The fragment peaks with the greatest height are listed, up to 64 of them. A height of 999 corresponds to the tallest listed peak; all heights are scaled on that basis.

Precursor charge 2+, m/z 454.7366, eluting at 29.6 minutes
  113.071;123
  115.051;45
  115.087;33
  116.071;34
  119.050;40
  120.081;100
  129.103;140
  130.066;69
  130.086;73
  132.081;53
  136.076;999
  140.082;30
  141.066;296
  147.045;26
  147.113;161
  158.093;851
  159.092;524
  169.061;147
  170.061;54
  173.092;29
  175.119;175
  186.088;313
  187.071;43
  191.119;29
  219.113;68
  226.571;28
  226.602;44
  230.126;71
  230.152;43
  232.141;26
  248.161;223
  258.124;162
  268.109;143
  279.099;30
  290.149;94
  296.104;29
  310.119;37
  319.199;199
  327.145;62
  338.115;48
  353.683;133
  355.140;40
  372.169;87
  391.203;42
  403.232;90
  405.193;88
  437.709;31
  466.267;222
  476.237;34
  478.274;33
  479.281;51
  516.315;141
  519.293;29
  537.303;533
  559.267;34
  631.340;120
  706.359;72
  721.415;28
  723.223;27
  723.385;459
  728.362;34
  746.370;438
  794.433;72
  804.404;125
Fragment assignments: 120.081 imm F, 129.103 y1-H2O, 130.086 y1-NH3, 147.113 y1, 158.093 a2, 159.092 imm W, 169.061 b2-NH3, 173.092 internal AT, 186.088 b2, 191.119 internal AF-CO, 219.113 internal AF, 230.152 y2-H2O, 248.161 y2, 258.124 internal AW, 290.149 internal AFA, 319.199 y3, 353.683 y6-NH3²⁺, 355.140 b3-NH3, 372.169 b3, 405.193 internal WAF, 466.267 y4, 519.293 y5-H2O, 537.303 y5, 706.359 y6-NH3, 723.385 y6
Ranked matches:
1. NAWAFATK (prob. 99%)
PTMs: none; Elemental formula: C43H61N11O11; Monoisotopic mass: 907.4552 Da; Bonds covered: 6 of 7; Source protein: Chlorophyll a-b binding protein 3, chloroplastic (LHCB3, Q9S7M0); Protein positions: 253-260; Organism: Arabidopsis thaliana; Peptide ends: one end was not made by the enzyme

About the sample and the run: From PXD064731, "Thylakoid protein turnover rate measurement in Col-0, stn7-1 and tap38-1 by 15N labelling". This sample is of Arabidopsis thaliana origin. The sample: strain: Col-0; genotype: wild type; treatment: 15N metabolic labelling. Protein digestion was performed with trypsin. MS instrument: Orbitrap Exploris 240 | fragmentation: HCD.